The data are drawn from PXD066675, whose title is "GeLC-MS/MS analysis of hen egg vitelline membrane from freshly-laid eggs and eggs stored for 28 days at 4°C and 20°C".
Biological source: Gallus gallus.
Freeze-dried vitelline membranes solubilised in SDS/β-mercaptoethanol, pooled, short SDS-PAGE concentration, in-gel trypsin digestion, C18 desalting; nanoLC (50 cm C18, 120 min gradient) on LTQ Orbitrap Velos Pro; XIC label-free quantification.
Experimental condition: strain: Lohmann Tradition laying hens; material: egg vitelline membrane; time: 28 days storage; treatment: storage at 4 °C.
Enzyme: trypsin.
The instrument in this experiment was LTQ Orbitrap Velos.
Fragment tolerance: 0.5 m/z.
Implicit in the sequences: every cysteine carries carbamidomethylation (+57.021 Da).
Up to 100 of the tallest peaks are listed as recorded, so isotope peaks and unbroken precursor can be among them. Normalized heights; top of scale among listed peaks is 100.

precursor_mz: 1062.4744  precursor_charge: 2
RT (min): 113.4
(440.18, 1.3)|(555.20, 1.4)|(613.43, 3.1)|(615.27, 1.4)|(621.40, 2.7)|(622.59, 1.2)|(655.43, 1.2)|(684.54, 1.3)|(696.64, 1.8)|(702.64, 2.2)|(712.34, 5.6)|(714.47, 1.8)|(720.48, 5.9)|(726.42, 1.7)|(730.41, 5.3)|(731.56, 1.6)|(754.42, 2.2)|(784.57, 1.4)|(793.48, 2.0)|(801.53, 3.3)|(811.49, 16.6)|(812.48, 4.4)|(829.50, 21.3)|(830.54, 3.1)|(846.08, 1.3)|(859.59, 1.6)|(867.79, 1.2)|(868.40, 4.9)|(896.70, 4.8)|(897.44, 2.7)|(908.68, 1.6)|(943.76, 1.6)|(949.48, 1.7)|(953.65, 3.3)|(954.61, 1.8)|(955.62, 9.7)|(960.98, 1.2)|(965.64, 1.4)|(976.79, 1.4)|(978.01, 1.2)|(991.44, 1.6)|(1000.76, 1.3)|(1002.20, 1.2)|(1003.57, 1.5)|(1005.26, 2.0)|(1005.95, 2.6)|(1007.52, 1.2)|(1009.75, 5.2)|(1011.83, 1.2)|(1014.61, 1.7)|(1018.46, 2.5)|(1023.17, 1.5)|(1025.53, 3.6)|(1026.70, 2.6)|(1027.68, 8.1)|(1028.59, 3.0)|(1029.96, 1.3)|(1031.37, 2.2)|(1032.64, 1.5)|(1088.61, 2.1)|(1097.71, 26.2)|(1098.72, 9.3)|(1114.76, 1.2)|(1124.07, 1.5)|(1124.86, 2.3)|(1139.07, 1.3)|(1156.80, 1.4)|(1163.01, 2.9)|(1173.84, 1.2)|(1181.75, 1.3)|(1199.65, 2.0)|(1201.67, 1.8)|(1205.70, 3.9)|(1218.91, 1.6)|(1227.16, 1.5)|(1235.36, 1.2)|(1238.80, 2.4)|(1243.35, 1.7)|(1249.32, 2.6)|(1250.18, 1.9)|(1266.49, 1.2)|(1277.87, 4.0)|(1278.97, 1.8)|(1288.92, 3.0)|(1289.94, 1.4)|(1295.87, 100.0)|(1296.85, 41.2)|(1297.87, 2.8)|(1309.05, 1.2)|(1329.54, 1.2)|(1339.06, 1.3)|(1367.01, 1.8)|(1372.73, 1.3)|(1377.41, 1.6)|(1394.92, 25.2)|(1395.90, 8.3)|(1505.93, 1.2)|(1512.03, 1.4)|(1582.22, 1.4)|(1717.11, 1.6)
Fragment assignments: y5 = 613.43; b7-H2O = 712.34; b7 = 730.41; b7 13C = 731.56; a8 = 801.53; b8-H2O = 811.49; b8 = 829.50; b8 13C = 830.54; y17++ = 896.70; b10 = 1027.68; b10 13C = 1028.59; y10 = 1097.71; y10 13C = 1098.72; b13 = 1238.80; y12-H2O = 1277.87; y12-H2O 13C = 1278.97; y12 = 1295.87; y12 13C = 1296.85; y13 = 1394.92; y13 13C = 1395.90
Proposed peptides:
* DGCGPGWVPTPGGCLGFFSR (prob. 99%)
Formula: C94H134N26O27S2
Calculated mass: 2122.9353 Da
Precursor mass error: -0.5 ppm
Intensity explained: 65%
Bonds covered: 6 of 19
Precursor neutral mass: 2122.934 Da
Cleavage: one end was not made by the enzyme
Order taken from the database: D1-C3, G4-W7, P9-T10, P11-G13, C14-L15, G16-R20